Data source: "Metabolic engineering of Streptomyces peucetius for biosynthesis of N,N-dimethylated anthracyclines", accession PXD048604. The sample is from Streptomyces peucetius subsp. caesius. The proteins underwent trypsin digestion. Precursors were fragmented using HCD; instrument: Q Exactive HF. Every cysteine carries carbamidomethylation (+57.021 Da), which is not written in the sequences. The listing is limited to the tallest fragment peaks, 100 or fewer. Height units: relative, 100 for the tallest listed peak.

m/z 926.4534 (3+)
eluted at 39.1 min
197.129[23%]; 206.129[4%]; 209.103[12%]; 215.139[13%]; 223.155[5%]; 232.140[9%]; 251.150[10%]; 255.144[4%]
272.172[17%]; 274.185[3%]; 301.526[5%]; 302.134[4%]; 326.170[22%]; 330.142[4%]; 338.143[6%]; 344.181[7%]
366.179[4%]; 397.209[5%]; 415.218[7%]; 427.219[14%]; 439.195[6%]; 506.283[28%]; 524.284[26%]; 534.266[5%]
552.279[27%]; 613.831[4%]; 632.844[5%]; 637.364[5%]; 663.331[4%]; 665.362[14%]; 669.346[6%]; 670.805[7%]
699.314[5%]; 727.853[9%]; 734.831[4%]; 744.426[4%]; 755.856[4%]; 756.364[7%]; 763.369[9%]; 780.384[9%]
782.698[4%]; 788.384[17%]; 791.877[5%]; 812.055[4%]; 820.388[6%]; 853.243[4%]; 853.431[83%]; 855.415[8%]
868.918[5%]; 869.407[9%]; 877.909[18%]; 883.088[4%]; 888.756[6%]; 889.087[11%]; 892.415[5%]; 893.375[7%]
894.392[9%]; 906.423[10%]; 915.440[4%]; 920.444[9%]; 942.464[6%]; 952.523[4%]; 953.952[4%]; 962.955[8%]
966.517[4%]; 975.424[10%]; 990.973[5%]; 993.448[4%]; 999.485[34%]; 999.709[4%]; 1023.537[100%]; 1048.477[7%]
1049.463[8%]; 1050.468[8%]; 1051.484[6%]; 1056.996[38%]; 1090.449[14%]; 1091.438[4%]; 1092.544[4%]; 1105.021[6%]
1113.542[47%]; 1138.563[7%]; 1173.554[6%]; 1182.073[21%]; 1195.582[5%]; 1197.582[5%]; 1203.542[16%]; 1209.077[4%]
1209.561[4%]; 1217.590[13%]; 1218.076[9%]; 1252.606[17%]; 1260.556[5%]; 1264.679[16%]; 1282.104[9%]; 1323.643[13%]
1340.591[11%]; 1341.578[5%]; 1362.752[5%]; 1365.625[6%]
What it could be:
1. LTEAHLDNFRQEAGGN[Deamidated]GLPSYPHPR 99%
Chemical formula: C121H181N37O39
Calculated monoisotopic mass: 2776.3317 Da
Mass error: +2.4 ppm
Share of listed intensity explained: 75%
Bonds covered: 21 of 24
Source protein: Pyruvate dehydrogenase E1 component (aceE, A0ABY6I4F2)
Residues: 164-188
Protein's organism: Streptomyces peucetius
Order not shown by the fragments: P19-S20, P22-H23, P24-R25
Identified fragments: 197.129 b2-18, 209.103 AH internal, 215.139 b2, 223.155 HL-28 internal, 251.150 HL internal, 255.144 y2-17, 272.172 y2, 302.134 TEA internal, 326.170 b3-18, 338.143 EAH internal, 344.181 b3, 366.179 HLD internal, 397.209 b4-18, 415.218 b4, 427.219 y7^2, 439.195 TEAH internal, 506.283 y4, 524.284 a5, 534.266 b5-18, 552.279 b5, 637.364 a6, 663.331 b11^2, 665.362 b6, 669.346 y5, 727.853 b12^2, 763.369 b13^2, 780.384 b7, 791.877 b14^2, 812.055 y22^3, 820.388 b15^2, 853.431 y7, 868.918 y16^2, 869.407 b16-17^2, 877.909 b16^2, 888.756 y24^3, 889.087 y24^3 iso1, 906.423 b17^2, 920.444 prec-18^3, 942.464 y17^2, 953.952 b18-18^2, 962.955 b18^2, 966.517 y8, 990.973 y18-17^2, 999.485 y18^2, 1023.537 y9, 1048.477 y19-17^2, 1056.996 y19^2, 1105.021 y20-17^2, 1113.542 y20^2, 1138.563 y10, 1173.554 y21-17^2, 1182.073 y21^2, 1195.582 y11, 1197.582 b10, 1209.077 y22-17^2, 1217.590 y22^2, 1252.606 y12, 1282.104 y23^2, 1323.643 y13